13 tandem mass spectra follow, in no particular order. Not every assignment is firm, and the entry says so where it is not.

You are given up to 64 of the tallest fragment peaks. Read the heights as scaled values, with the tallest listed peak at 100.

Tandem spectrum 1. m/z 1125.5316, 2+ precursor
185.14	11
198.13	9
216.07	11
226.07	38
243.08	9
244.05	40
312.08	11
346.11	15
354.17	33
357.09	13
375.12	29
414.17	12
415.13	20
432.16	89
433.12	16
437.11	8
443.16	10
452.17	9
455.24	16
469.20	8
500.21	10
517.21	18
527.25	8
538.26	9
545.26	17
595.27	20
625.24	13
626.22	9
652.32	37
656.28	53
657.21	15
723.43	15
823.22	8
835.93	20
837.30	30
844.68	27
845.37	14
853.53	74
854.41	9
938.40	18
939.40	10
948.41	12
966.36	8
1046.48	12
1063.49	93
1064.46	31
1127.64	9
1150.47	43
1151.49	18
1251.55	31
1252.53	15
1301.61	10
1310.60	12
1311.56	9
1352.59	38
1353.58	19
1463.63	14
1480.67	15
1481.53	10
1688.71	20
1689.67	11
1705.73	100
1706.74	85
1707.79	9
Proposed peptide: NEMGIPQQTTSPENAGPQNTK[+8.0142]
Estimated probability: 99%
Ion assignments:
y5: 595.27
y6: 652.32
y7: 723.43
y8: 837.30
y9: 966.36
y10: 1063.49
y11: 1150.47
y12: 1251.55
y13: 1352.59
y14: 1480.67
y16: 1705.73
y16++: 853.53
y18++: 938.40
b2: 244.05
b3: 375.12
b4: 432.16
b5: 545.26
y9-H2O: 948.41
y10-NH3: 1046.48
y14-NH3: 1463.63
y16-NH3: 1688.71
b2-H2O: 226.07
b3-H2O: 357.09
b4-H2O: 414.17
b4-NH3: 415.13
b5-H2O: 527.25
b6-NH3: 625.24
a2: 216.07
a5: 517.21
b4 13C: 433.12
y10 13C: 1064.46
y11 13C: 1151.49
y12 13C: 1252.53
y13 13C: 1353.58
y14 13C: 1481.53
y16-NH3 13C: 1689.67
y16 13C: 1706.74

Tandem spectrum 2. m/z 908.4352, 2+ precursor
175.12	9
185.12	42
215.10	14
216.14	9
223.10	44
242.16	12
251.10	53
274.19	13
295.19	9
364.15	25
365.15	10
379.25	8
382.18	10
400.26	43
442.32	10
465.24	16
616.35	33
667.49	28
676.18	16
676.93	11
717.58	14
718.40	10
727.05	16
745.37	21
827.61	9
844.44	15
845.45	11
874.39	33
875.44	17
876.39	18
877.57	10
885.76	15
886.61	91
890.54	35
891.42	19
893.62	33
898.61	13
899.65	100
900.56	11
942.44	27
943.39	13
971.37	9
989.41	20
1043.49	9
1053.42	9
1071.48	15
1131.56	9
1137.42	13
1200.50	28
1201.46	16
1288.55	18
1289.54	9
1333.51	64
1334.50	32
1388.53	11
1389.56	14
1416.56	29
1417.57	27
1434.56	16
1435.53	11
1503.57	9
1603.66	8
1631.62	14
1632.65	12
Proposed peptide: SYLTPVR[+10.0083]DEESESQR[+10.0083]
Estimated probability: 99%
Ion assignments:
y1: 185.12
y3: 400.26
y5: 616.35
y6: 745.37
y7: 874.39
y8: 989.41
y12++: 727.05
b2: 251.10
b3: 364.15
b4: 465.24
b7: 827.61
b8: 942.44
b9: 1071.48
b10: 1200.50
b12: 1416.56
b13: 1503.57
b14: 1631.62
y2-H2O: 295.19
y3-H2O: 382.18
y8-H2O: 971.37
y11-H2O++: 667.49
b9-H2O: 1053.42
a2: 223.10
a9: 1043.49
p-H2O++: 899.65
y7 13C: 875.44
b8 13C: 943.39
b10 13C: 1201.46
b12 13C: 1417.57
b14 13C: 1632.65

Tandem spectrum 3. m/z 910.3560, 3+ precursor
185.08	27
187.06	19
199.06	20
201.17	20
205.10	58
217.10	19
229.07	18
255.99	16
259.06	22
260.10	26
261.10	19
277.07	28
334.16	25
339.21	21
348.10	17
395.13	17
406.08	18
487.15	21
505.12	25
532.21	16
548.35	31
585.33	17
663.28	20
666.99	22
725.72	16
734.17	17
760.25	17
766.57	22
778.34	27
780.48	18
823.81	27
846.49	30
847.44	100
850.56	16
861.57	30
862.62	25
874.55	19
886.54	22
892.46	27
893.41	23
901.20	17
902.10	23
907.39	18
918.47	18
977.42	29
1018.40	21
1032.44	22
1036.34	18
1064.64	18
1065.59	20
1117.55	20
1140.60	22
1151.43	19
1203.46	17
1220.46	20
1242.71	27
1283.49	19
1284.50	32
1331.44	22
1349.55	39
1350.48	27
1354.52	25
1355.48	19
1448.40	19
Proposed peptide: FGESEEVEM[+15.9949]EVES[+79.9663]DEEDDK[+8.0142]QEK[+8.0142]
Estimated probability: 85%
Lower-ranked matches: FGES[+79.9663]EEVEM[+15.9949]EVESDEEDDK[+8.0142]QEK[+8.0142] (confidence 15%)
Ion assignments (top candidate):
y4: 548.35
y5: 663.28
y9: 1151.43
y21+++: 861.57
b2: 205.10
b3: 334.16
b14++: 847.44
y10-H3PO4: 1220.46
y11-H3PO4: 1349.55
y21-H3PO4++: 1242.71
b2-H2O: 187.06
b5-H2O: 532.21
b7 or y6: 778.34
b8 or y7: 907.39
y8 or b9-H2O: 1036.34
y11-H3PO4 13C: 1350.48

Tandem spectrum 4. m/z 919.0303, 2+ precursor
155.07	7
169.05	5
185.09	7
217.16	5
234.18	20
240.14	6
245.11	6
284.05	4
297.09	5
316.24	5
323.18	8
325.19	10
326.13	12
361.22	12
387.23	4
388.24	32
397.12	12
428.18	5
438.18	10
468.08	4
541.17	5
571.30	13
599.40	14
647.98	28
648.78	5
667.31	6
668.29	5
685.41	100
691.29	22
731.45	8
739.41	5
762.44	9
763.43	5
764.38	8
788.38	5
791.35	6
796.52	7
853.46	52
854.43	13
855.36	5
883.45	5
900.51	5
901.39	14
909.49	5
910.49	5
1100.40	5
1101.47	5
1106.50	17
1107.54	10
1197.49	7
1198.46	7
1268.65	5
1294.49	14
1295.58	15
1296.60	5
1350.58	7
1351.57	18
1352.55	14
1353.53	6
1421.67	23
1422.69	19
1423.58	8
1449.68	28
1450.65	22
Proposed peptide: unidentified

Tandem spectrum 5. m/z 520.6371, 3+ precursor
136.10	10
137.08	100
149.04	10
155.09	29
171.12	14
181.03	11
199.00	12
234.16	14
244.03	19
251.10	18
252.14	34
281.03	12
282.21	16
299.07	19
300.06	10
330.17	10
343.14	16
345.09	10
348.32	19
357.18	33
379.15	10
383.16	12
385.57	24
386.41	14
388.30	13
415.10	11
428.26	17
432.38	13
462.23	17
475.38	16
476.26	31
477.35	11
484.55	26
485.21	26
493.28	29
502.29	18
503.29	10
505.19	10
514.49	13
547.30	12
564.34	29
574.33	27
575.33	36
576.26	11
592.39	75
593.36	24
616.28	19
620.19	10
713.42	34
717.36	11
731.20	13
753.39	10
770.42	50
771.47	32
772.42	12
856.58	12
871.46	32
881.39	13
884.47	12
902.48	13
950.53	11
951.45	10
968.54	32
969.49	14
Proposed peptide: K[+8.0142]IENVPTGPNNK[+8.0142]PK[+8.0142]
Estimated probability: 99%
Ion assignments:
y1: 155.09
y2: 252.14
y3: 388.30
y4: 502.29
y5: 616.28
y6: 713.42
y7: 770.42
y8: 871.46
y9: 968.54
b3: 379.15
b4: 493.28
b5: 592.39
y1-H2O: 137.08
y2-H2O: 234.16
b5-H2O: 574.33
b5-NH3: 575.33
a5: 564.34
y9++ or y4-NH3: 485.21
b5-NH3 13C: 576.26
b5 13C: 593.36
y7 13C: 771.47
y9 13C: 969.49

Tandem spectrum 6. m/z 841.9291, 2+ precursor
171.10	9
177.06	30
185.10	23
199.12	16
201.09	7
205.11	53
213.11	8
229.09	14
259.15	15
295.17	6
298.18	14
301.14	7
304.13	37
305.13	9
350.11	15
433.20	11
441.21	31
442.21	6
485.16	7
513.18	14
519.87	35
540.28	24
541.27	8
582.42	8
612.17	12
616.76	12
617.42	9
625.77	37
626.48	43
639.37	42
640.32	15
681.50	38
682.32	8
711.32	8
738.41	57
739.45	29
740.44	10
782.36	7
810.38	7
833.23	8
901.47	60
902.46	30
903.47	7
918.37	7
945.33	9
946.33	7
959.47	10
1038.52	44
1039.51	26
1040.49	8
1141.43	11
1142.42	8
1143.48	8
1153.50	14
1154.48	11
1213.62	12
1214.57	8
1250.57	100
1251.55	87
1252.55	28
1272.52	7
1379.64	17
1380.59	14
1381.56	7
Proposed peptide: GFVEPDHYVVVGAQR[+10.0083]
Estimated probability: 99%
Ion assignments:
y1: 185.10
y4: 441.21
y5: 540.28
y6: 639.37
y7: 738.41
y8: 901.47
y9: 1038.52
y9++: 519.87
y10: 1153.50
y11: 1250.57
y11++: 625.77
y12: 1379.64
b2: 205.11
b3: 304.13
b4: 433.20
b7: 782.36
b8: 945.33
y2-H2O: 295.17
y11-H2O++: 616.76
y12-H2O++: 681.50
b5-NH3: 513.18
a2: 177.06
p-H2O++: 833.23
y4 13C: 442.21
y5 13C: 541.27
y6 13C: 640.32
y7 13C: 739.45
y8 13C: 902.46
y9 13C: 1039.51
y10 13C: 1154.48
y11 13C: 1251.55
y12 13C: 1380.59

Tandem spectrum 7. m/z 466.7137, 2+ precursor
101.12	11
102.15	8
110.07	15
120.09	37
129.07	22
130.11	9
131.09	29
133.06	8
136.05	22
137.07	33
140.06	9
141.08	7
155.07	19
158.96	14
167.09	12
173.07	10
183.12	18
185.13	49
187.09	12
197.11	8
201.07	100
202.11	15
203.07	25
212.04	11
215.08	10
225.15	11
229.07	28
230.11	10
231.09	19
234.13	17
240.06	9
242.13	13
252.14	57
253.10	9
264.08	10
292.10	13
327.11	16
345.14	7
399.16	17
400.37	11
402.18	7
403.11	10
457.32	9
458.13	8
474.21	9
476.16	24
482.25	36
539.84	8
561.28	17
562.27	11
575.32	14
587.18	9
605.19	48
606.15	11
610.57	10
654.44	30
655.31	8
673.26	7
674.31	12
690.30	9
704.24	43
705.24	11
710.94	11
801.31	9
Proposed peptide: DLVEMC[+57.0215]R[+10.0083]
Estimated probability: 99%
Ion assignments:
y1: 185.13
y2: 345.14
y3: 476.16
y4: 605.19
y5: 704.24
b2: 229.07
y1-H2O: 167.09
y2-H2O: 327.11
y4-H2O: 587.18
a2: 201.07
y4 13C: 606.15
y5 13C: 705.24

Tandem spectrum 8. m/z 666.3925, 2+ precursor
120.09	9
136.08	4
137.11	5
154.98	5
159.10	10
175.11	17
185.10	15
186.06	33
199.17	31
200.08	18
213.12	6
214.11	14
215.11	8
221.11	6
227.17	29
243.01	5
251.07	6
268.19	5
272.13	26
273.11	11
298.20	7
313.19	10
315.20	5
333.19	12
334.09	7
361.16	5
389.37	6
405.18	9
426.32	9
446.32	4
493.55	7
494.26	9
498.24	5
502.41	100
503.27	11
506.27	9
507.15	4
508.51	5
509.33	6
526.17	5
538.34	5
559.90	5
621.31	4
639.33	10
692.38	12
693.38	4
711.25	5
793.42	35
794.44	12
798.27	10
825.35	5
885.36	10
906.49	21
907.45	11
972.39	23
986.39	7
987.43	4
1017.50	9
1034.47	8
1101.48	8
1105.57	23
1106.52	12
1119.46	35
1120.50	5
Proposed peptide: ILAQITGTEHLK[+8.0142]
Estimated probability: 99%
Ion assignments:
y1: 154.98
y2: 268.19
y3: 405.18
y6: 692.38
y7: 793.42
y8: 906.49
y9: 1034.47
y10: 1105.57
b2: 227.17
b3: 298.20
b4: 426.32
y1-H2O: 137.11
y9-NH3: 1017.50
a2: 199.17
y6 13C: 693.38
y7 13C: 794.44
y8 13C: 907.45
y10 13C: 1106.52

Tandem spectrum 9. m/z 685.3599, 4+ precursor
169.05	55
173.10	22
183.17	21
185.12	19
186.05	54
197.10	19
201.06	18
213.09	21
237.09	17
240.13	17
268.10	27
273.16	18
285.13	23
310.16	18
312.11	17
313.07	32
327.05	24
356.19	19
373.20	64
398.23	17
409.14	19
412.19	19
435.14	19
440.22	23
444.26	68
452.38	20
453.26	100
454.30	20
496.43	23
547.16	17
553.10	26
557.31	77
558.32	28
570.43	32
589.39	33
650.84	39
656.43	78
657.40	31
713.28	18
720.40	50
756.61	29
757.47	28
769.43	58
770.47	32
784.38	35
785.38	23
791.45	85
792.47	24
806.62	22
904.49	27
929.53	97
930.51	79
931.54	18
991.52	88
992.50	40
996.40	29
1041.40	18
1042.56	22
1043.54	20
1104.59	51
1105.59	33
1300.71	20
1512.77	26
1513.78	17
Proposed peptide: ANSGLSMESIHVPDPVISIAMK[+8.0142]PSNK[+8.0142]
Estimated probability: 99%
Ion assignments:
y3: 356.19
y4: 453.26
y5: 589.39
y6: 720.40
y7: 791.45
y8: 904.49
y9: 991.52
y9++: 496.43
y10: 1104.59
y10++: 553.10
y12: 1300.71
y14: 1512.77
y15++: 806.62
b2: 186.05
b3: 273.16
b2-NH3: 169.05
b4-H2O: 312.11
b4-NH3: 313.07
y12++ or y18+++: 650.84
y4 13C: 454.30
y7 13C: 792.47
y9 13C: 992.50
y10 13C: 1105.59
y14 13C: 1513.78

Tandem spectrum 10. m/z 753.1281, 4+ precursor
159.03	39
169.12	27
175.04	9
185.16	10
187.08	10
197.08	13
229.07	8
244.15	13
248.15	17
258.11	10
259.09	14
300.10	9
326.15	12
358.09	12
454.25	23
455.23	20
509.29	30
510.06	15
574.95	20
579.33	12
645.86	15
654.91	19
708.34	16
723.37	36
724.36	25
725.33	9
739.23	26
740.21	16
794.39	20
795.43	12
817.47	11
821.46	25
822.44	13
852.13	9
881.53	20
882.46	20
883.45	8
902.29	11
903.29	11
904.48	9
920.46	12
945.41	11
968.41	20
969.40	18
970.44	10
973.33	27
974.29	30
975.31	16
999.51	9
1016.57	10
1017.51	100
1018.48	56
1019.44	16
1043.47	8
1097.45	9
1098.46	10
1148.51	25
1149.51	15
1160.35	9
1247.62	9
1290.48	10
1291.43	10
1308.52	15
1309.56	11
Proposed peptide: unknown

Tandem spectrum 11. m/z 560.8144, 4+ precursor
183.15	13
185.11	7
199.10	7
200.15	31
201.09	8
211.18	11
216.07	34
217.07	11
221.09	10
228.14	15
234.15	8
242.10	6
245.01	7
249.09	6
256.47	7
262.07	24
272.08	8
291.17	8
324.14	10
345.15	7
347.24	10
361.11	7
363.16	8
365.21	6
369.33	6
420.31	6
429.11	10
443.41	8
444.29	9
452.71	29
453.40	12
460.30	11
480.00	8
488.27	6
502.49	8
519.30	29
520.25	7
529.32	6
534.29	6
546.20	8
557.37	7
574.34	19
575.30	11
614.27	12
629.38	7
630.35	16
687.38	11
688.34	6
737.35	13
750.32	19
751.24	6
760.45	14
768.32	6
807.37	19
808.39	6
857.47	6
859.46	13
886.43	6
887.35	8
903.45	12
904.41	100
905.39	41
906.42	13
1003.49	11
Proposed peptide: NIK[+8.0142]PLLSTFSQVPGSENEK[+8.0142]K[+8.0142]
Estimated probability: 99%
Ion assignments:
y2: 291.17
y3: 420.31
y4: 534.29
y6: 750.32
y7: 807.37
y8: 904.41
y8++: 452.71
y9: 1003.49
b2: 228.14
b5: 574.34
b6: 687.38
y8-H2O: 886.43
y14-H2O++: 768.32
b3-NH3: 347.24
b8-H2O: 857.47
a2: 200.15
b14-NH3++ or b14-H2O++: 737.35
b6 13C: 688.34
y6 13C: 751.24
y7 13C: 808.39
y8 13C: 905.39

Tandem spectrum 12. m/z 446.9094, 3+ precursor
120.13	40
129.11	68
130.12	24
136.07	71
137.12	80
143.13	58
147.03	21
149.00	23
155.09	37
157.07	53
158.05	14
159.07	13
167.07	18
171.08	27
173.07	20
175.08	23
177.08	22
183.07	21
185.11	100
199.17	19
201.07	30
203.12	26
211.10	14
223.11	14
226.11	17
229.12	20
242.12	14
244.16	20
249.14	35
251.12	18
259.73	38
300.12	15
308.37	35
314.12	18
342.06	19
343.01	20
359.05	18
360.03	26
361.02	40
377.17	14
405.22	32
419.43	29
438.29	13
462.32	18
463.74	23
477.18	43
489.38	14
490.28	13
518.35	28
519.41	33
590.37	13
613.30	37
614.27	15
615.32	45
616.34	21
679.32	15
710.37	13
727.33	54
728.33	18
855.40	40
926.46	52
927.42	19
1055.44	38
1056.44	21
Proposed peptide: IAVEAQNK[+8.0142]YER[+10.0083]
Estimated probability: 99%
Ion assignments:
y2: 314.12
y3: 477.18
y4: 613.30
y5: 727.33
y6: 855.40
y7: 926.46
y7++: 463.74
y8: 1055.44
y5-NH3: 710.37
a2: 157.07
b2-H2O or y1-H2O: 167.07
y1 or b2: 185.11
Y immonium: 136.07
y4 13C: 614.27
y5 13C: 728.33
y7 13C: 927.42
y8 13C: 1056.44

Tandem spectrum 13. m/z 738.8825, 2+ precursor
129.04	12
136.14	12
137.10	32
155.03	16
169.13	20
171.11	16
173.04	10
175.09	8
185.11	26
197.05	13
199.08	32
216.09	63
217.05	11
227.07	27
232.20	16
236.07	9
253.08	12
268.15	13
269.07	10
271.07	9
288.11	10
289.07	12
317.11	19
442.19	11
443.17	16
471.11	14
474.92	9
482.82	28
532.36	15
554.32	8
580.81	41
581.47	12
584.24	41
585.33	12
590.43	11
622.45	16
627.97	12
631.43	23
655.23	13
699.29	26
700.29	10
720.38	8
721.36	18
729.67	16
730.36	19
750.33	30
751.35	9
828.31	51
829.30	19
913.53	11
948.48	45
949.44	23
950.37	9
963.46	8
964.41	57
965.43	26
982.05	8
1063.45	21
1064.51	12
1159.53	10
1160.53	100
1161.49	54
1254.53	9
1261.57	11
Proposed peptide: TNTPVK[+8.0142]EDWNVR[+10.0083]
Estimated probability: 99%
Ion assignments:
y1: 185.11
y4: 584.24
y5: 699.29
y6: 828.31
y7: 964.41
y7++: 482.82
y8: 1063.45
y8++: 532.36
y9: 1160.53
y9++: 580.81
y10: 1261.57
b2: 216.09
b3: 317.11
b2-NH3: 199.08
a3: 289.07
a7: 750.33
y10++ or b6-H2O: 631.43
p-H2O++: 729.67
y4 13C: 585.33
y5 13C: 700.29
y6 13C: 829.30
y7 13C: 965.43
y8 13C: 1064.51
y9 13C: 1161.49

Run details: The sample analysed here came from Homo sapiens. Data were collected on Orbitrap Fusion. Fragments were measured at unit resolution, so match them within 0.5 m/z.